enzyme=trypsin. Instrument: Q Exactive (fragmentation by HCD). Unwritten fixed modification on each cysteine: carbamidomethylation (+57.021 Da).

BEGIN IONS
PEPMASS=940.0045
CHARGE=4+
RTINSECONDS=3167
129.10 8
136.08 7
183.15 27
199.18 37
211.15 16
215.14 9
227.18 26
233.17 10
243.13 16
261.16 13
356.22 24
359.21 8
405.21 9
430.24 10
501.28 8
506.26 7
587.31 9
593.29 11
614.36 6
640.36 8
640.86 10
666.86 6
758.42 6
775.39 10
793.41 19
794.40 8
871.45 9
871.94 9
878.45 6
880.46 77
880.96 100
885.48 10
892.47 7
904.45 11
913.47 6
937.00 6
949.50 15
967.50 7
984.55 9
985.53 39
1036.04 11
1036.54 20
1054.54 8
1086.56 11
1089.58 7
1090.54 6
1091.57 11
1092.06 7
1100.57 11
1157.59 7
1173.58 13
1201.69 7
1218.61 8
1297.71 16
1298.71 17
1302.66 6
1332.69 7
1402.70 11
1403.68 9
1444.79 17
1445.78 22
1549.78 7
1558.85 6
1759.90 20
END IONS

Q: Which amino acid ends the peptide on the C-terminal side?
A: K (lysine).

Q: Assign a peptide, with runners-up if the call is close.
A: IIEIEGNRLTSAFIETPIPLFTQSHGVSLSTGSGGK (secure, 99%)

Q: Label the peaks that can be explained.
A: y1-H2O 129.10, internal PI-CO 183.15, a2 199.18, internal PI 211.15, internal LT 215.14, b2 227.18, internal IE 243.13, y3 261.16, b3 356.22, y5 405.21, y6 506.26, y18 3+ 587.31, y7 593.29, b12-H2O 2+ 640.36, b12-NH3 2+ 640.86, y16 2+ 775.39, y9 793.41, y18-H2O 2+ 871.45, y18-NH3 2+ 871.94, y18 2+ 880.46, y18 2+ isotope 880.96, b16-H2O 2+ 885.48, y10 892.47, y19 2+ 937.00, y11 949.50, y20 2+ 985.53, y21 2+ 1036.04, y21 2+ isotope 1036.54, y12 1086.56, y22-H2O 2+ 1091.57, y22-NH3 2+ 1092.06, y22 2+ 1100.57, y13 1173.58, b12 1297.71, b12 isotope 1298.71, y15 1402.70, b13 1444.79, y16 1549.78, y18 1759.90

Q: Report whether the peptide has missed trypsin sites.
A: Missed sites: 1, after R8.